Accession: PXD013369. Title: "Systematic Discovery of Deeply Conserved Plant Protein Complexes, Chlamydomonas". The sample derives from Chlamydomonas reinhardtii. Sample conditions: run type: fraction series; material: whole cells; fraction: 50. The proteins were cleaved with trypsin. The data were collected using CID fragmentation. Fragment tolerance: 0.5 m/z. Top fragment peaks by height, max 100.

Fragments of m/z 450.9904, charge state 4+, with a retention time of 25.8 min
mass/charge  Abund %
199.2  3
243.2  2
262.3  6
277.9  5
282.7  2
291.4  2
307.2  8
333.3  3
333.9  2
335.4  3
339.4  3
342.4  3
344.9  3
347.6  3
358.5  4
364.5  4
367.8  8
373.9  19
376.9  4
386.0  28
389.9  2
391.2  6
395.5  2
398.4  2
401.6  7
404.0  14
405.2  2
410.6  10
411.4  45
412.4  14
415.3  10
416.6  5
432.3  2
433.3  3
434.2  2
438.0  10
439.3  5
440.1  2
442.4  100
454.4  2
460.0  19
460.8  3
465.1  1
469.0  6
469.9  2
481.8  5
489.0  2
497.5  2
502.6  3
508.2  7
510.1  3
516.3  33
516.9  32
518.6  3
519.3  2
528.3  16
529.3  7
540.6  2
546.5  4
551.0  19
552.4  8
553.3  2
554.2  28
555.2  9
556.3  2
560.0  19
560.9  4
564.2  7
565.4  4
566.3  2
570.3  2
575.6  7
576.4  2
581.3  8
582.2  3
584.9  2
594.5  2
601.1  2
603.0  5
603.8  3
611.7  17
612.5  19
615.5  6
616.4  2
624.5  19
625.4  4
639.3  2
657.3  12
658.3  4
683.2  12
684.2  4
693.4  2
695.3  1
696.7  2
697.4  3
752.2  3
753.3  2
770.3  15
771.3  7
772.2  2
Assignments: 391.2 y3 +EDK; 554.2 y4 +Y; 683.2 y5 +E; 770.3 y6 +S; 386.0 y6^2+; 442.4 y7^2+ +L; 411.4 b8^2+; 460.0 b9^2+ +P; 516.3 b10^2+ +L; 560.0 b11^2+ +S; 624.5 b12^2+ +E; 551.0 b11-H2O^2+; 555.2 y4 isotope; 684.2 y5 isotope; 771.3 y6 isotope
Sequence: KGLKPEPAPLSEYEDK (very strong, 99%)
Modifications: none; Calculated monoisotopic mass: 1799.9305 Da; Precursor mass error: +1.1 ppm; Intensity explained: 46%